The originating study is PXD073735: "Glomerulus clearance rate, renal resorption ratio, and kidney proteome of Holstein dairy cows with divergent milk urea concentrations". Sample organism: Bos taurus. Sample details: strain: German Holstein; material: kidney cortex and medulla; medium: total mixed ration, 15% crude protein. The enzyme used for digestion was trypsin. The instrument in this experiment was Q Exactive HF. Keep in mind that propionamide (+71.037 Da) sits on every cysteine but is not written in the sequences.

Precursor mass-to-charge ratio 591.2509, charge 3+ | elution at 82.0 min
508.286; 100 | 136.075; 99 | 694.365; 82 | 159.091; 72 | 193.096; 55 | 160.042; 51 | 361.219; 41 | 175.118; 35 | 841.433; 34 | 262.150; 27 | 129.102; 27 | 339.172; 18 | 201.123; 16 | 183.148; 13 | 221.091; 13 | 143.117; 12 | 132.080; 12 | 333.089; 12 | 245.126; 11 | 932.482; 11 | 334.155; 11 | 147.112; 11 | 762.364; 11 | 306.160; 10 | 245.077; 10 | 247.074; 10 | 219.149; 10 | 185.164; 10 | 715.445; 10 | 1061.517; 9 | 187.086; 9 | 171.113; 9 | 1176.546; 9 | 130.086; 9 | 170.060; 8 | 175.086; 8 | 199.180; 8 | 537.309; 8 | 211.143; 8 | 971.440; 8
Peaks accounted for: 136.075 -> Imm-Y | 159.091 -> Imm-W | 175.118 -> y1+ | 193.096 -> a2+ | 221.091 -> b2+ | 245.077 -> int(DE) | 245.126 -> y2-NH3+ | 247.074 -> int(MD) | 262.150 -> y2+ | 306.160 -> int(FW-CO) | 334.155 -> int(FW) | 339.172 -> y5-NH3++ | 361.219 -> y3+ | 508.286 -> y4+ | 694.365 -> y5+ | 841.433 -> y6+ | 1061.517 -> y8+ | 1176.546 -> y9+
Peptide matches:
1. GYMDEDGYFWFVSR (prob. 0.99)
Chemical formula: C83H106N18O24S; Error: -2.2 ppm; Share of listed intensity explained: 70%; Bonds covered: 9 of 13; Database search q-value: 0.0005; From protein: medium-chain acyl-CoA ligase (ACSM3, F1MES1); Protein positions: 463-476; Species: Bos taurus; Measured neutral mass: 1770.731 Da; Order taken from the database: G1-Y2, M3-E5, G7-Y8